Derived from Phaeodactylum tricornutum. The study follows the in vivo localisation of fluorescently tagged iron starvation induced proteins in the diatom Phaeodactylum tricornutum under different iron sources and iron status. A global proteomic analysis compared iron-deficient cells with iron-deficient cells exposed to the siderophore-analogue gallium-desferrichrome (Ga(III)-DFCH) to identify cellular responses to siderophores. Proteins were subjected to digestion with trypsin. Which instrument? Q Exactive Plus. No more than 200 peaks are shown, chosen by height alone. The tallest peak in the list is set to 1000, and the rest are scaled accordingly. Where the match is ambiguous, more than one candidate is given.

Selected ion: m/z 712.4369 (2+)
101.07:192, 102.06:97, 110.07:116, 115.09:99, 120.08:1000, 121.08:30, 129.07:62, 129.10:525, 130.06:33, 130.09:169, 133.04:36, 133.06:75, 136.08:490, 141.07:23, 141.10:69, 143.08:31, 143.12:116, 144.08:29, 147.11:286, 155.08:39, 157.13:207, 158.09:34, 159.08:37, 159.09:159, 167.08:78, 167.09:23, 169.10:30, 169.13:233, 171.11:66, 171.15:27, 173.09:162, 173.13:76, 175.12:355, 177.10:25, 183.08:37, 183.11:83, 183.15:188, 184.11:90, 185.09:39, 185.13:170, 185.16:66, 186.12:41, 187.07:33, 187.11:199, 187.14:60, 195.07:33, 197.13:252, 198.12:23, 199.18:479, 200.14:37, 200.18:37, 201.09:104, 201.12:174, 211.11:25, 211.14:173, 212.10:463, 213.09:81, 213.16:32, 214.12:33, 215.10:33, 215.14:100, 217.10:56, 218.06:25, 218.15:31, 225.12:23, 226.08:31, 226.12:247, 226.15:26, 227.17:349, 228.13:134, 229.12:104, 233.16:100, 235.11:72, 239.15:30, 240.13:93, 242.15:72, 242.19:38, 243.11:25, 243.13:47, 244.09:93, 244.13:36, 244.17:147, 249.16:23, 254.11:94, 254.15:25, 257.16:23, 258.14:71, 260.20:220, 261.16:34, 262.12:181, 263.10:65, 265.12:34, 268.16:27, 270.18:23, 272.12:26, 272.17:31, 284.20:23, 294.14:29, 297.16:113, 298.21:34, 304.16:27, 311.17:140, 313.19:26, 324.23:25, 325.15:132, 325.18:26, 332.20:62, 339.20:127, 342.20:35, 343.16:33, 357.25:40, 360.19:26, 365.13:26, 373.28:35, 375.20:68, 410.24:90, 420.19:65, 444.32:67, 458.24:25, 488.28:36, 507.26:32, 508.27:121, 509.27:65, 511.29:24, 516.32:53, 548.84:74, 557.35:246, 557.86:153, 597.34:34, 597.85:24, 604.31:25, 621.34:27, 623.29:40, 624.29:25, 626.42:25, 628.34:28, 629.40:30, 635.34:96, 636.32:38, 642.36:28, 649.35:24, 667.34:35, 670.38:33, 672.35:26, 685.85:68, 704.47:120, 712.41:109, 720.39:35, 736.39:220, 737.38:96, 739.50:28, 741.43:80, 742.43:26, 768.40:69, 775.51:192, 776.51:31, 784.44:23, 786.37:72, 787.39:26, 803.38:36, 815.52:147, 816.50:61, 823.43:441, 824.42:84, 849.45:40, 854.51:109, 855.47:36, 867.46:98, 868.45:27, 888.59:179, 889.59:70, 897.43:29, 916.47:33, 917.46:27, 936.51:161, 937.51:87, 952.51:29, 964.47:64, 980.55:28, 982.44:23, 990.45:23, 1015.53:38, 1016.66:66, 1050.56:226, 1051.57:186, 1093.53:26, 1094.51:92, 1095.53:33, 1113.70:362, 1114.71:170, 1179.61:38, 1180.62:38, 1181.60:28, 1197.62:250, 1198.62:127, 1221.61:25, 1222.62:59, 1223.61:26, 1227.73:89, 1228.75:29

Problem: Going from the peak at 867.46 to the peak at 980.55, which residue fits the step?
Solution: The step is 113.09; leucine or isoleucine (L/I) has residue mass 113.08 and matches it.

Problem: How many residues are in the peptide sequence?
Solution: A total of 13 residues.

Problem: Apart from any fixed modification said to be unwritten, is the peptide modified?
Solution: Nope.

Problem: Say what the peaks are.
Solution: y1 +K = 147.11, y2 +L = 260.20, y3 +L = 373.28, y4 +A = 444.32, y6 +FI = 704.47, y7 +A = 775.51, y8 +L = 888.59, y9 +Q = 1016.66, y10 +P = 1113.70, y10++ = 557.35, b2 +VP = 197.13, b3 +N = 311.17, b7 = 720.39, b8 +F = 867.46, b9 +I = 980.55, y1-H2O = 129.10, y1-NH3 = 130.09, y2-H2O = 242.19, y10-NH3++ = 548.84, b3-NH3 = 294.14, b8-H2O = 849.45, a2 = 169.13, internal IAL = 298.21, internal QLA = 313.19, internal LAF = 332.20, internal PQL = 339.20, internal PQLA = 410.24, imm. Q = 101.07, imm. F = 120.08, imm. F M+1 = 121.08, y10++ M+1 = 557.86, y7 M+1 = 776.51, y10 M+1 = 1114.71

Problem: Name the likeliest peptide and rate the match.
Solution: VPNPQLAFIALLK
Assignment confidence: high

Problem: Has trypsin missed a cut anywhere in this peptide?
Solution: Zero.

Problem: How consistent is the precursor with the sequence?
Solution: m/z calculated: 712.4372. Resulting error: -0.4 ppm.

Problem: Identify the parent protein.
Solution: sn-1-specific diacylglycerol lipase (PTTT1_LOCUS28193, A0A8J9TPC8), residues 138 to 150.

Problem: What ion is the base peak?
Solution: Assignment for m/z 120.08: imm. F, i.e. the immonium ion of phenylalanine.